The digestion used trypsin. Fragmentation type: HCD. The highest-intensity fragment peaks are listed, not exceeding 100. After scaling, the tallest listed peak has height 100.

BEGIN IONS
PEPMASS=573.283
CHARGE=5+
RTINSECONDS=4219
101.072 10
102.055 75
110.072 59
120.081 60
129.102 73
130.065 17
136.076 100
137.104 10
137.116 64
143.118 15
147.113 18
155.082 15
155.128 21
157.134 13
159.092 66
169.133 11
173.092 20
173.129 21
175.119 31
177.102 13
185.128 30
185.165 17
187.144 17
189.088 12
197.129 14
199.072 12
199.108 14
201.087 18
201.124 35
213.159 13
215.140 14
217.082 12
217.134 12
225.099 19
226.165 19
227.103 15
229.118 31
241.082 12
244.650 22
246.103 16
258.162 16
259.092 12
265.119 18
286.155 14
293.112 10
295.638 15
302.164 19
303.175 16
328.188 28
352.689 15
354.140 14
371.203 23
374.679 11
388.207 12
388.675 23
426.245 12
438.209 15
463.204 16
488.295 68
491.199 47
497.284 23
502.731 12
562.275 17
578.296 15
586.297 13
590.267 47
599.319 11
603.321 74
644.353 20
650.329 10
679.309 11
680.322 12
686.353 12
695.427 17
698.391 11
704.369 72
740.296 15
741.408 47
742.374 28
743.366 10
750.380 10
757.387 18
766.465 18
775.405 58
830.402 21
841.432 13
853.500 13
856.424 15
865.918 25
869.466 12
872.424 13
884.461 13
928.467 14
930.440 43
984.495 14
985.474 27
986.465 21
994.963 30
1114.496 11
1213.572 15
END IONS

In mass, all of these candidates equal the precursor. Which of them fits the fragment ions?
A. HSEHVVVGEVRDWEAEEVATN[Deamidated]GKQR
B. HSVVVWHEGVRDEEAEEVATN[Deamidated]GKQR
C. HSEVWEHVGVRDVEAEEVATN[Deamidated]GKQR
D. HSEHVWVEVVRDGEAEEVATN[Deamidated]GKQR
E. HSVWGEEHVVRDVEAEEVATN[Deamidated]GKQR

Final answer: D, HSEHVWVEVVRDGEAEEVATN[Deamidated]GKQR. Matched fragment ions of the b and y series: 20 for A, 15 for B, 17 for C, 23 for D and 15 for E.

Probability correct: 99%
Ions assigned:
- y1, 175.12
- y2, 303.18
- y4, 488.30
- y4^2, 244.65
- y5, 603.32
- y5^2, 302.16
- y6, 704.37
- y6^2, 352.69
- y7, 775.41
- y7^2, 388.21
- b2, 225.10
- b3, 354.14
- b4, 491.20
- b4^2, 246.10
- b5, 590.27
- b5^2, 295.64
- b6^2, 388.68
- b7^2, 438.21
- b8^2, 502.73
- b14^2, 830.40
- b15^2, 865.92
- b16^2, 930.44
- b17^2, 994.96
- y2-NH3, 286.16
- y5-NH3, 586.30
- y6-H2O, 686.35
- y7-H2O, 757.39
- y18-H2O^2, 985.47
- a4, 463.20
- a5, 562.28
- internal AT-H2O, 155.08
- internal AT, 173.09
- internal SE-CO, 189.09
- internal SE-H2O, 199.07
- internal EA, 201.09
- internal VE-CO, 201.12
- internal SE, 217.08
- internal VE, 229.12
- internal EE-H2O, 241.08
- internal EE, 259.09
- internal VEV, 328.19
- internal VRD, 371.20
- immonium Q, 101.07
- immonium E, 102.06
- immonium H, 110.07
- immonium W, 159.09